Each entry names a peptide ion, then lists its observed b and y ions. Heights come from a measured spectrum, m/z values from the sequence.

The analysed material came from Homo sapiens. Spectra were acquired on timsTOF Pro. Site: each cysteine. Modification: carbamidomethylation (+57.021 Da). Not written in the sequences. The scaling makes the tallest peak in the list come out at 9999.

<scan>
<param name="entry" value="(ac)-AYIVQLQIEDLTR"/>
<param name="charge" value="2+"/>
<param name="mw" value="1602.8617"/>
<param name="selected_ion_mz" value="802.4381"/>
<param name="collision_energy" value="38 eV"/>
<mzs>276.167 277.118 389.251 390.202 489.271 504.278 617.329 633.320 730.413 746.404 858.472 874.463 987.547 1100.599 1115.605 1214.674 1327.758</mzs>
<intensities>1528 9999 4370 5659 4209 2279 1636 2600 295 3110 965 3405 1662 751 2171 1983 590</intensities>
<ion>"y2" "b2" "y3" "b3" "b4" "y4" "b5" "y5" "b6" "y6" "b7" "y7" "y8" "b9" "y9" "y10" "y11"</ion>
</scan>

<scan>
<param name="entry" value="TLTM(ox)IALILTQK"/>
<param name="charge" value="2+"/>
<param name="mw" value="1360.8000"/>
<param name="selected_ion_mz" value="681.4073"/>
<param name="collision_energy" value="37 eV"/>
<mzs>215.139 275.171 316.187 376.219 463.222 489.303 576.306 602.387 647.343 715.471 760.427 786.508 873.511 899.592 1046.628 1147.676 1260.760</mzs>
<intensities>5341 3105 4065 4565 5024 7900 731 9999 3835 9223 1918 8080 2329 2329 1826 3105 685</intensities>
<ion>"b2" "y2" "b3" "y3" "b4" "y4" "b5" "y5" "b6" "y6" "b7" "y7" "b8" "y8" "y9" "y10" "y11"</ion>
</scan>

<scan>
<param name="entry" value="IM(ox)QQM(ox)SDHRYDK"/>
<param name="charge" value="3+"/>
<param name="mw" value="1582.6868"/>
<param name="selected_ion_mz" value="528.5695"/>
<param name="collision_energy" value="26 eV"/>
<mzs>425.203 460.715 534.232 580.253 598.262 662.291 718.363 735.809 833.390 920.422 1067.458</mzs>
<intensities>3222 6557 3110 9999 5776 7553 6000 8778 1666 1444 3000</intensities>
<ion>"y3" "y7++" "y8++" "b9++" "y9++" "y10++" "y5" "y11++" "y6" "y7" "y8"</ion>
</scan>

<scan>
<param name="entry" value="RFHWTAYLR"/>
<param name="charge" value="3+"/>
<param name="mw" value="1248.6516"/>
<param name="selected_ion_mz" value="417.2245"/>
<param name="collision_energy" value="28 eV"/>
<mzs>221.121 288.203 304.177 400.204 441.236 451.266 522.303 538.277 623.351 627.315 799.400 809.430</mzs>
<intensities>1832 1894 2578 2578 9999 2019 2610 1273 5156 1428 1242 1832</intensities>
<ion>"b3++" "y2" "b2" "b6++" "b3" "y3" "y4" "b8++" "y5" "b4" "b6" "y6"</ion>
</scan>

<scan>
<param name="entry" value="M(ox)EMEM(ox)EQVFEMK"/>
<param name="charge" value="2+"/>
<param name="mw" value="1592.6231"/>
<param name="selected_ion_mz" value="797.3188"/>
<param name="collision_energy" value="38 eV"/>
<mzs>277.085 278.153 407.196 408.126 537.168 554.264 653.333 684.204 781.391 813.246 910.434 941.305 1040.373 1057.469 1186.512 1316.484 1317.552 1446.595</mzs>
<intensities>4741 5556 5112 4221 5258 9999 5258 3554 1999 2296 6889 1704 2444 4741 4148 3925 2074 1926</intensities>
<ion>"b2" "y2" "y3" "b3" "b4" "y4" "y5" "b5" "y6" "b6" "y7" "b7" "b8" "y8" "y9" "b10" "y10" "y11"</ion>
</scan>

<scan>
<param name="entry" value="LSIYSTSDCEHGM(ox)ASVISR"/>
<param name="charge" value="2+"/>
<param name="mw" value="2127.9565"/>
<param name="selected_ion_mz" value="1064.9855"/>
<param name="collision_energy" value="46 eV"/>
<mzs>262.151 314.207 375.235 474.303 477.271 564.303 632.373 779.408 836.429 867.409 1262.562 1377.589 1464.621</mzs>
<intensities>3552 6313 8290 3420 4079 7895 5395 9999 9999 1448 5659 7763 7236</intensities>
<ion>"y2" "b3" "y3" "y4" "b4" "b5" "y6" "y7" "y8" "b8" "y11" "y12" "y13"</ion>
</scan>

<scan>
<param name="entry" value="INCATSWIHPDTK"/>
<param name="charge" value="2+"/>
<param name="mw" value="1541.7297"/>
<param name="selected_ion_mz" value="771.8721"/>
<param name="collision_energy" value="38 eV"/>
<mzs>248.160 363.187 388.165 460.240 597.299 647.282 710.383 896.462 946.445 983.495 1083.504 1084.542 1155.579 1315.610</mzs>
<intensities>5043 4348 6606 3652 9999 4609 5737 2435 3825 1913 2347 1999 2868 956</intensities>
<ion>"y2" "y3" "b3" "y4" "y5" "b6" "y6" "y7" "b8" "y8" "b9" "y9" "y10" "y11"</ion>
</scan>

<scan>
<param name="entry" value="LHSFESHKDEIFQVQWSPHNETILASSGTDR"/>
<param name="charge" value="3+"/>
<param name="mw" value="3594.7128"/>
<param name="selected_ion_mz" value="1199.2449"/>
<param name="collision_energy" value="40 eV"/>
<mzs>485.251 535.247 614.293 693.316 806.400 1081.506 1210.549 1258.114 1379.675 1448.205</mzs>
<intensities>1064 6274 7553 9999 5000 4680 2658 2340 6274 4575</intensities>
<ion>"b4" "y5" "b5" "y7" "y8" "b9" "b10" "y22++" "y24++" "y25++"</ion>
</scan>

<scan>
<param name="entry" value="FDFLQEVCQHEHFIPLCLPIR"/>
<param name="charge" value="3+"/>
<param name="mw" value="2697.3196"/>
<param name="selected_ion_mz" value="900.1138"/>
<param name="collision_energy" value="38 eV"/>
<mzs>263.103 410.171 434.757 498.340 523.255 633.363 658.370 697.884 766.414 771.455 780.356 785.841 830.443 859.375 868.507 879.425 910.458 915.917 959.993 981.591 1020.985 1024.514 1039.455 1088.543 1101.001 1128.660 1145.085 1394.761 1433.615</mzs>
<intensities>5966 6821 8837 4187 2480 5424 1783 5966 5117 1860 1783 4108 3642 6044 6513 2170 5346 9999 8603 5815 4882 5966 3642 7284 8446 4807 853 775 1860</intensities>
<ion>"b2" "b3" "y7++" "y4" "b4" "y10++" "y5" "y11++" "y12++" "y6" "b6" "b12++" "y13++" "b13++" "y7" "b7" "y14++" "b14++" "y15++" "y8" "b16++" "y16++" "b8" "y17++" "b17++" "y9" "y18++" "y11" "b11"</ion>
</scan>